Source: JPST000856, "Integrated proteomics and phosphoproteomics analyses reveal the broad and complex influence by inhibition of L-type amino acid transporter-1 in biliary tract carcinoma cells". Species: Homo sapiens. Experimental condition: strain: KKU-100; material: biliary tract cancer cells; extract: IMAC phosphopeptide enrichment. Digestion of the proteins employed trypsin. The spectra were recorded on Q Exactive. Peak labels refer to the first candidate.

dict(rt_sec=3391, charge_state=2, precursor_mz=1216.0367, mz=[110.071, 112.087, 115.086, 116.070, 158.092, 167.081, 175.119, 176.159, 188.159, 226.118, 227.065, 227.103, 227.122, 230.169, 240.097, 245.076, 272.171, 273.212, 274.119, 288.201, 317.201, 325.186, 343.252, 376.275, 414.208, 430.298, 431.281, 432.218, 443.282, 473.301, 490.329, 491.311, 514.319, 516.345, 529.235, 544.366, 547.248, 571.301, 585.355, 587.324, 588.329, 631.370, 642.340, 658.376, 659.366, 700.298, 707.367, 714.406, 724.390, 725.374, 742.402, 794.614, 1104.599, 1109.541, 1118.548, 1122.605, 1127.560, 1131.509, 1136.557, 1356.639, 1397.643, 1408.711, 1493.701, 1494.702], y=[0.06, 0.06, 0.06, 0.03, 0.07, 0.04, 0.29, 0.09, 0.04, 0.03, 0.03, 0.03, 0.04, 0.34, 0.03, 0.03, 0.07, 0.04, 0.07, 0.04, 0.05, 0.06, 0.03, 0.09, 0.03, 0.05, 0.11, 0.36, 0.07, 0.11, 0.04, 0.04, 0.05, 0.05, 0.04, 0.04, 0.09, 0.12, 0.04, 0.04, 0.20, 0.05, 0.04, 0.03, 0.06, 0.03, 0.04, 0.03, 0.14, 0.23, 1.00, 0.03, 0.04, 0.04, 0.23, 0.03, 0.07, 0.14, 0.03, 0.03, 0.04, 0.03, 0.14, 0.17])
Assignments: 175.119 is y1, 432.218 is y3, 547.248 is y4, 1131.509 is y9, 317.201 is b1, 473.301 is b2, 588.329 is b3, 659.366 is b4, 158.092 is y1-17, 414.208 is y3-18, 529.235 is y4-18, 1493.701 is y13-98, 571.301 is b3-17, 642.340 is b4-17, 742.402 is b5-98, 631.370 is a4, 227.065 is int(ED-18), 245.076 is int(ED), 325.186 is int(PIN), 700.298 is int(PINMED), 112.087 is Imm-R-17, 230.169 is tag ion, 1494.702 is y13-98 M+1
Assignment: [+229.1629]-SRDAT[+79.9663]PPVS[+79.9663]PINMEDQER
Assignment confidence: 0.99
Calculated monoisotopic mass: 2430.0491 Da; Cleavages seen: 8 of 17; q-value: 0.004